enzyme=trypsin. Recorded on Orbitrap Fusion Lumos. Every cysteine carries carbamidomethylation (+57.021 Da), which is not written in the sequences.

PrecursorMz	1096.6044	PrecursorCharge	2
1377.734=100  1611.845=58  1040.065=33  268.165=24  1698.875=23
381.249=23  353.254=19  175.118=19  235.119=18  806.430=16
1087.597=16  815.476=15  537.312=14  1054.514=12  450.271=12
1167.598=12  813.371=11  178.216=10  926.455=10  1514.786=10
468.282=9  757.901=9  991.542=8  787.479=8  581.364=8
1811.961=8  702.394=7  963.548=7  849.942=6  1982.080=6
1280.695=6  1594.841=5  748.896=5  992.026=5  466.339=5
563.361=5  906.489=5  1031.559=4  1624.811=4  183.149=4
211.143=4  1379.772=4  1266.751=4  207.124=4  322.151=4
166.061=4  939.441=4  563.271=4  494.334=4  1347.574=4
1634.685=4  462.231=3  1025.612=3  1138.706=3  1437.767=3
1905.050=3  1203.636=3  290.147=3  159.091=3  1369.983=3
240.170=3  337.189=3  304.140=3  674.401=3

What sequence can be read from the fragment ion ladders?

The precursor ion (m/z 1096.6044, charge 2+) has a neutral mass of 2191.194 Da.

y ions in order from the C-terminus, measured from water plus a proton (19.018):
y1 175.118: +156.100 = R
y2 290.147: +115.029 = D
y4 462.231: +172.084 = a gap that fits A + T (order open)
y5 563.271: +101.040 = T
y7 813.371: +250.100 = a gap that fits S + Y (order open)
y8 926.455: +113.084 = L/I
y9 1054.514: +128.059 = Q
y10 1167.598: +113.084 = L/I
y12 1377.734: +210.136 = a gap that fits L/I + P (order open)
y13 1514.786: +137.052 = H
y14 1611.845: +97.059 = P
y15 1698.875: +87.030 = S
y16 1811.961: +113.086 = L/I
y18 1982.080: +170.119 = a gap that fits A + V, or G + L/I (order open)
From the last y ion up to MH+: 210.12 = a gap that fits L/I + P (order open)

b series, read from the N-terminus, beginning at a proton (1.007):
b2 211.143: +210.136 = a gap that fits L/I + P (order open)
b3 268.165: +57.022 = G
b4 381.249: +113.084 = L/I
b5 494.334: +113.085 = L/I
b6 581.364: +87.030 = S
b8 815.476: +234.112 = a gap that fits A + Y, or F + S, or H + P (order open)
b10 1025.612: +210.136 = a gap that fits L/I + P (order open)
b11 1138.706: +113.094 = L/I
b12 1266.751: +128.045 = Q

Reading, N- to C-terminus: <gap 210.136>GLLSPH<gap 210.136>LQL<gap 250.100>T<gap 172.084>DR (unresolved stretches are given as masses). Any L could be I.

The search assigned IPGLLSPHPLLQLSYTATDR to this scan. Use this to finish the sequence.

Gap 210.136 -> IP (210.137)
Gap 210.136 -> PL (210.137)
Gap 250.100 -> SY (250.095)
Gap 172.084 -> AT (172.085)
Peptide mass: 2191.200 Da (calculated).

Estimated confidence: 0.99
Marked peaks: 175.118 -> y1, 183.149 -> a2, 207.124 -> int PH-CO, 211.143 -> b2, 235.119 -> int PH, 240.170 -> a3, 268.165 -> b3, 290.147 -> y2, 304.140 -> int SPH-H2O, 322.151 -> int SPH, 353.254 -> a4, 381.249 -> b4, 462.231 -> y4, 466.339 -> a5, 468.282 -> int PGLLS, 494.334 -> b5, 563.271 -> y5, 581.364 -> b6, 748.896 -> y13-H2O²⁺, 757.901 -> y13²⁺, 787.479 -> a8, 806.430 -> y14²⁺, 813.371 -> y7, 815.476 -> b8, 849.942 -> y15²⁺, 906.489 -> y16²⁺, 926.455 -> y8, 991.542 -> y18²⁺, 1025.612 -> b10, 1031.559 -> y19-NH3²⁺, 1040.065 -> y19²⁺, 1054.514 -> y9, 1087.597 -> precursor-H2O²⁺, 1138.706 -> b11, 1167.598 -> y10, 1266.751 -> b12, 1377.734 -> y12, 1514.786 -> y13, 1611.845 -> y14, 1698.875 -> y15, 1811.961 -> y16, 1982.080 -> y18